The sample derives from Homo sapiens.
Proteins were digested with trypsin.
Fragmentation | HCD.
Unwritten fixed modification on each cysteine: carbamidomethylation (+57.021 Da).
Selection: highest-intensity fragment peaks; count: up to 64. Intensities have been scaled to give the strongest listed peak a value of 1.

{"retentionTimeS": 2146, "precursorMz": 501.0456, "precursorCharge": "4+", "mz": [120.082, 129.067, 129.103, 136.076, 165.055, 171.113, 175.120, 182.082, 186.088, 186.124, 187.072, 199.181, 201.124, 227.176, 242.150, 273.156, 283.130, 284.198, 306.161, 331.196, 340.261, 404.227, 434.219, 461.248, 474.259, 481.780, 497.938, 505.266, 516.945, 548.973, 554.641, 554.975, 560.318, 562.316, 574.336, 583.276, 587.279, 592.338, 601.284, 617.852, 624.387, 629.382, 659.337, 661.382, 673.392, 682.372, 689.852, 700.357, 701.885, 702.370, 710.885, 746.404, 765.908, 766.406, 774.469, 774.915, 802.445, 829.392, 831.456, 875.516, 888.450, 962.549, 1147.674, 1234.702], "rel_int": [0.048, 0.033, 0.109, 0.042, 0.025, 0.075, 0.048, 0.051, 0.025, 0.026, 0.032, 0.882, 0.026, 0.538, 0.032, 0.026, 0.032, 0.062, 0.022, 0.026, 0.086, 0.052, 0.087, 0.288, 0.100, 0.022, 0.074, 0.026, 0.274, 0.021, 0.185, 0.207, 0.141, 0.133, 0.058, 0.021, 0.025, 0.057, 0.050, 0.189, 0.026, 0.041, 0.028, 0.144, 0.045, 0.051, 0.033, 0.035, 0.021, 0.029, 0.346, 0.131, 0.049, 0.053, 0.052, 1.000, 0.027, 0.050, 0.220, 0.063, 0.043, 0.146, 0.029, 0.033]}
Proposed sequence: LLLLGAGESGKSTIVKQMR
Probability: 99%
Mods: none
Molecular formula: C87H157N25O26S
Calculated monoisotopic mass: 2000.1452 Da
Error: +4.0 ppm
Bond coverage: 16 of 18
Measured neutral mass: 2000.153 Da
Fragment assignments:
  129.067 GA internal
  171.113 LG internal
  175.120 y(1)+
  186.088 GAG internal
  186.124 GK internal
  187.072 GE internal
  199.181 a(2)+
  227.176 b(2)+
  242.150 LGA internal
  273.156 SGK internal
  284.198 LLG internal
  306.161 y(2)+
  331.196 y(5)++
  340.261 b(3)+
  434.219 y(3)+
  474.259 y(13)+++
  481.780 y(8)++
  497.938 y(14)+++
  516.945 y(15)+++
  554.641 y(16)+++
  554.975 y(16)+++ M+1
  562.316 y(4)+
  574.336 y(10)++
  592.338 y(17)+++
  617.852 y(11)++
  661.382 y(5)+
  682.372 y(12)++
  701.885 y(13)-H2O++
  702.370 y(13)-NH3++
  710.885 y(13)++
  746.404 y(14)++
  765.908 y(15)-H2O++
  766.406 y(15)-NH3++
  774.469 y(6)+
  774.915 y(15)++
  831.456 y(16)++
  875.516 y(7)+
  962.549 y(8)+
  1147.674 y(10)+
  1234.702 y(11)+